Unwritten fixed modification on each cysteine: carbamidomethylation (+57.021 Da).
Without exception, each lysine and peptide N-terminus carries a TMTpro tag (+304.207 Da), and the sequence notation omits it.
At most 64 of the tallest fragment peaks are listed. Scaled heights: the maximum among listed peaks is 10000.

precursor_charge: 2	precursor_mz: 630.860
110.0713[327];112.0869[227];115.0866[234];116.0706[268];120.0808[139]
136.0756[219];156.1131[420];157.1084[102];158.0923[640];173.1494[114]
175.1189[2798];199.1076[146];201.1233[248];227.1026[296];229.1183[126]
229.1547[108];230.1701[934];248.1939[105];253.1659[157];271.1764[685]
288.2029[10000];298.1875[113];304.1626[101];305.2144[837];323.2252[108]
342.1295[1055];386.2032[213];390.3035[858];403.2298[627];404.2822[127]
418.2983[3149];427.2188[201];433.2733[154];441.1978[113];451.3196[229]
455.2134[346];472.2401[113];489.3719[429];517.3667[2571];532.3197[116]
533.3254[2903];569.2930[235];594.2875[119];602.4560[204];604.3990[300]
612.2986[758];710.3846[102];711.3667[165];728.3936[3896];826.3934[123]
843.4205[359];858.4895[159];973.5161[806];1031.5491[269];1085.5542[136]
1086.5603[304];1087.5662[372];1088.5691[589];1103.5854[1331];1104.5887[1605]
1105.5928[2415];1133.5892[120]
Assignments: 112.0869: imm(R-NH3), 157.1084: y1-H2O, 158.0923: y1-NH3, 175.1189: y1, 199.1076: PE-CO internal, 201.1233: DL-CO internal, 227.1026: PE internal, 229.1183: DL internal, 271.1764: y2-NH3, 288.2029: y2, 305.2144: whole tag, 342.1295: PED internal, 386.2032: y3-NH3, 390.3035: a1, 403.2298: y3, 418.2983: b1, 441.1978: DVPE internal, 455.2134: PEDL internal, 533.3254: b2, 604.3990: a3, 612.2986: y5-NH3, 710.3846: y6-H2O, 711.3667: y6-NH3, 728.3936: y6, 826.3934: y7-NH3, 843.4205: y7, 858.4895: b5, 973.5161: b6
Call: LDVPEDLR
Confidence: high, 95%
Next best: none
Modifications: only the fixed ones; Share of listed intensity explained: 68%; Cleavages seen: 5 of 7; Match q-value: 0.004; Protein: Fragile X messenger ribonucleoprotein 1 (FMR1, Q06787); Precursor neutral mass: 1259.705 Da; Order taken from the database: V3-E5

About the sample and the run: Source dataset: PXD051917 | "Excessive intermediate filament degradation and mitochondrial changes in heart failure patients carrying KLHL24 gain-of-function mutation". Material from Homo sapiens was analysed. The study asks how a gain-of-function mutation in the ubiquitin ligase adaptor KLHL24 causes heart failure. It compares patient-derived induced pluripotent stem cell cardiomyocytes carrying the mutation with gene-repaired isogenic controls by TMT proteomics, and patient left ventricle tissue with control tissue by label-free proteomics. Protease for the digest: trypsin. Spectra from Orbitrap Exploris 480, fragmentation method HCD.